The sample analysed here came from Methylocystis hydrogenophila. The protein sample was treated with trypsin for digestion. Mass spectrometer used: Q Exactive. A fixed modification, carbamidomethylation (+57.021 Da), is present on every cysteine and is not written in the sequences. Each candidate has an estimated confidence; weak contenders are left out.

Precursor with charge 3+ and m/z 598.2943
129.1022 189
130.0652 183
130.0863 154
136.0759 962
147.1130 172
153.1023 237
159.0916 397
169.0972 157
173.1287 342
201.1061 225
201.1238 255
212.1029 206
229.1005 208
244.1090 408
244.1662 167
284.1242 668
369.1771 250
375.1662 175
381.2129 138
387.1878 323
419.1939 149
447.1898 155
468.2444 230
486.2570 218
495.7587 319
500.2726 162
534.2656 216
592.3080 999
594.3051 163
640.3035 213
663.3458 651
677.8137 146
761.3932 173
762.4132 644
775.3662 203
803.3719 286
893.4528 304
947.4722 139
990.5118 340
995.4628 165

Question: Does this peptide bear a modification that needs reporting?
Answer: No.

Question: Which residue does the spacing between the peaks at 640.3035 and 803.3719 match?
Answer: Between the peaks lies a gap of 163.0684, matching tyrosine (Y), for which the residue mass is 163.0633.

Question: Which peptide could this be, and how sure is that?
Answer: WGLPADYPMVAPNYAK - 0.99

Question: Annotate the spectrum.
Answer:
147.11: y_1
381.21: y_3
592.31: y_5
663.35: y_6
762.41: y_7
893.45: y_8
990.51: y_9
495.76: y_9^2+
244.11: b_2
640.30: b_6
803.37: b_7
129.10: y_1-H2O
130.09: y_1-NH3
201.12: y_2-NH3
169.10: int PA
201.11: int PM-CO
212.10: int PN
229.10: int PM
284.12: int PAD
375.17: int PNY
447.19: int PADY
136.08: Imm-Y
159.09: Imm-W